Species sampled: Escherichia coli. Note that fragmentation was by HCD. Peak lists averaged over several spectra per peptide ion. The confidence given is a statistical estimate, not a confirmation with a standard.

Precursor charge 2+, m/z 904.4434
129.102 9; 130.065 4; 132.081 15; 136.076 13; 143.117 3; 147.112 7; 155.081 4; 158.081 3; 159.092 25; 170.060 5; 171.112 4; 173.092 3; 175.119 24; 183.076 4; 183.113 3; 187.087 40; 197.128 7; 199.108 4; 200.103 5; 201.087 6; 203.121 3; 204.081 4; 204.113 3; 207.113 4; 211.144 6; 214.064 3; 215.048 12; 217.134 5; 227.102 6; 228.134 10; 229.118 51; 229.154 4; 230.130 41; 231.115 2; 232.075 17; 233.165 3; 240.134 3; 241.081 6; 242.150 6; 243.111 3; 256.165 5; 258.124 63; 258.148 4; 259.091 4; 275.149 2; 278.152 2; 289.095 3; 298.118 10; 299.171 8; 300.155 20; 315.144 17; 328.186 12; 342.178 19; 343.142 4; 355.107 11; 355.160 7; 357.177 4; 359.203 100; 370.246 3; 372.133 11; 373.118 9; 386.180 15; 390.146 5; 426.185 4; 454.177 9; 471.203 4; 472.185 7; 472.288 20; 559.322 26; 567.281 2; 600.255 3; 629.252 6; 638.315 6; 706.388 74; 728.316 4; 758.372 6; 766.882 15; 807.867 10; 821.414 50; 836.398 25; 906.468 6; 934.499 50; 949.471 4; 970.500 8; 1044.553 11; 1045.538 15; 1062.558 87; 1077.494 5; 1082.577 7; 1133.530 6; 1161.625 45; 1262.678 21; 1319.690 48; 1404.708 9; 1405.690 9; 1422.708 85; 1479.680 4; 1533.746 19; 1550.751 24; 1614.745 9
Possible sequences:
#1 AWQCGTVQLDFSLPSR | 99%
Modifications: none
Formula: C80H122N22O24S
Theoretical neutral mass: 1806.8723 Da
Matched intensity: 70%
Bonds covered: 13 of 15
Organism: Escherichia coli
Order not fixed by the main ion series: A1-W2, P14-S15
Fragment assignments:
359.20,y3
1062.56,y9
1422.71,y13
706.39,y6
258.12,b2
229.12,int. LD
934.50,y8
821.41,y7
1319.69,y12
1161.63,y10
230.13,a2
559.32,y5
159.09,immonium W
175.12,y1
1550.75,y14
1262.68,y11
472.29,y4
342.18,y3-NH3
1533.75,y14-NH3
232.08,int. QC
315.14,int. WQ
386.18,b3
766.88,y14-H2O^2
1045.54,y9-NH3
1044.55,y9-H2O
228.13,int. VQ
629.25,b6-H2O
242.15,int. QL
211.14,int. LP
390.15,int. QCGT
728.32,b7-H2O
357.18,int. QLD
258.15,int. GTV
204.08,int. QC-CO
240.13,int. GTV-H2O
289.10,int. QCG